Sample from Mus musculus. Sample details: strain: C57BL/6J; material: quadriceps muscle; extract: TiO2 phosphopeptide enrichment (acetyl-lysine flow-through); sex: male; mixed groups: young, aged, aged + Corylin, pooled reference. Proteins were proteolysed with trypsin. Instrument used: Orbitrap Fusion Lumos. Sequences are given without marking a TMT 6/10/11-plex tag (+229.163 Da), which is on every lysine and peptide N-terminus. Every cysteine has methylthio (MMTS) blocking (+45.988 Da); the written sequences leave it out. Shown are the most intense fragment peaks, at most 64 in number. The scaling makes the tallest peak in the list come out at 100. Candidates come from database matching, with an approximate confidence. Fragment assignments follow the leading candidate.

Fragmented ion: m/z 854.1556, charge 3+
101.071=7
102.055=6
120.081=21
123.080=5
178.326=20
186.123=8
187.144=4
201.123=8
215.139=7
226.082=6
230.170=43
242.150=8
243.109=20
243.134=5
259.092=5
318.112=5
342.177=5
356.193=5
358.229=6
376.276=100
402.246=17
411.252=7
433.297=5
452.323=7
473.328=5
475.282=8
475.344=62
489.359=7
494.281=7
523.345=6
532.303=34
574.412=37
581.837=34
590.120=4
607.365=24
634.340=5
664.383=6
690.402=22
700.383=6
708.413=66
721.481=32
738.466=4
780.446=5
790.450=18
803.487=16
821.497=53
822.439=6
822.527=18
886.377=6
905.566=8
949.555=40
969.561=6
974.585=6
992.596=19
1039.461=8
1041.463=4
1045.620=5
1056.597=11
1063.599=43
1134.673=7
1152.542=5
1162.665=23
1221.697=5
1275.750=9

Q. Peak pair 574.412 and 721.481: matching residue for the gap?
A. Gap of 147.069 observed, consistent with residue mass 147.068 for phenylalanine (F).

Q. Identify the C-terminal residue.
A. Lysine (K).

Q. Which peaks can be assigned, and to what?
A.
101.07,Q immonium
120.08,F immonium
187.14,internal TL-28
201.12,internal LS
215.14,internal TL
230.17,whole tag
242.15,internal IQ
243.11,internal QN
342.18,internal QNV
356.19,internal IQN
376.28,y1
475.34,y2
494.28,b2
574.41,y3
607.37,b3
690.40,b4-18
708.41,b4
721.48,y4
803.49,b5-18
821.50,b5
822.53,y5
905.57,y6-64
949.56,b6
969.56,y6
992.60,y7-64
1056.60,y7
1063.60,b7
1134.67,a8
1162.67,b8
1221.70,y10-64
1275.75,b9

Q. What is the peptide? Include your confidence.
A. YTLTIQNVLSAASM[Oxidation]TFVVK
Confidence: firm, 99%
Alternatives: none found